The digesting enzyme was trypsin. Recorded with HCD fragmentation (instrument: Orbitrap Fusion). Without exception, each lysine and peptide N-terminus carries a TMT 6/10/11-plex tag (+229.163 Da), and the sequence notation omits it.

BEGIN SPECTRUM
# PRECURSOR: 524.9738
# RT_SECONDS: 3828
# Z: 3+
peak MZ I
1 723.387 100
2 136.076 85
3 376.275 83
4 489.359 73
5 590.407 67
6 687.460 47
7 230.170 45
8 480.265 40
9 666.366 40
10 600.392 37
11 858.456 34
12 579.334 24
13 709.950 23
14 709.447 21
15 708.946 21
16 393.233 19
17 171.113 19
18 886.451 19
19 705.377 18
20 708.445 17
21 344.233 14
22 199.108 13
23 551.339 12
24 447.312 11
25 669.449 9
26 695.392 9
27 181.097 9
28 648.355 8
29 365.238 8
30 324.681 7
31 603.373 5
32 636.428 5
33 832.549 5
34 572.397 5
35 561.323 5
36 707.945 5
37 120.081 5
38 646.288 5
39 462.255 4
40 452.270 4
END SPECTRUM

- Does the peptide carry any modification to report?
  No.

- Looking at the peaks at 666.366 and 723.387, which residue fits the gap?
  The spacing comes out at 57.021. That corresponds to glycine (G), residue mass 57.021.

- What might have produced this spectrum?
  YSVSGYPTLK (confidence 99%)

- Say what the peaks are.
  b5+ (723.387), immonium Y (136.076), y1+ (376.275), y2+ (489.359), y3+ (590.407), y4+ (687.460), whole tag (230.170), b2+ (480.265), b4+ (666.366), a6+ (858.456), b3+ (579.334), b1+ (393.233), int(PT-CO) (171.113), b6+ (886.451), b5-H2O+ (705.377), y4++ (344.233), int(PT) (199.108), a3+ (551.339), y4-H2O+ (669.449), a5+ (695.392), int(PT-H2O) (181.097), b4-H2O+ (648.355), a1+ (365.238), y3-H2O+ (572.397), b3-H2O+ (561.323), b2-H2O+ (462.255), a2+ (452.270)

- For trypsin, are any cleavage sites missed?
  It has none.